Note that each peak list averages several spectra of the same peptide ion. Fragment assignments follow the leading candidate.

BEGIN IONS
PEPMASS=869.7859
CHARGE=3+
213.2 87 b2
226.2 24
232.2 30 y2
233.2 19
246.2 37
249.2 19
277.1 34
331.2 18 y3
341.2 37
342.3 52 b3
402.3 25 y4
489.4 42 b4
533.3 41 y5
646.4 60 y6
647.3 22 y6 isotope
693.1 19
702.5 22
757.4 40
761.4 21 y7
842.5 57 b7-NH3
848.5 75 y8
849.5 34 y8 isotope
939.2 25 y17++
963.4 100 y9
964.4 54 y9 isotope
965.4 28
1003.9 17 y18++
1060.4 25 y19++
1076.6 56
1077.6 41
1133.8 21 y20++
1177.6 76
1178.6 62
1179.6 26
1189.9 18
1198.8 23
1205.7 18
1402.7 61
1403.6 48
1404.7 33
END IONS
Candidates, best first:
  IVEFIEKPDQPQTL[Label:13C(6)]DSDIMAVGR (99%)
Molecular formula: C108[13C]6H185N29O38S
Calculated mass: 2606.3357 Da
Backbone bonds with an ion: 13 of 22
Protein match: UTP--glucose-1-phosphate uridylyltransferase (galF, P0AAB6)

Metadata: Sampled organism(s): Escherichia coli. The experiment used HCD for fragmentation. MS2 resolution: low (0.5 m/z tolerance).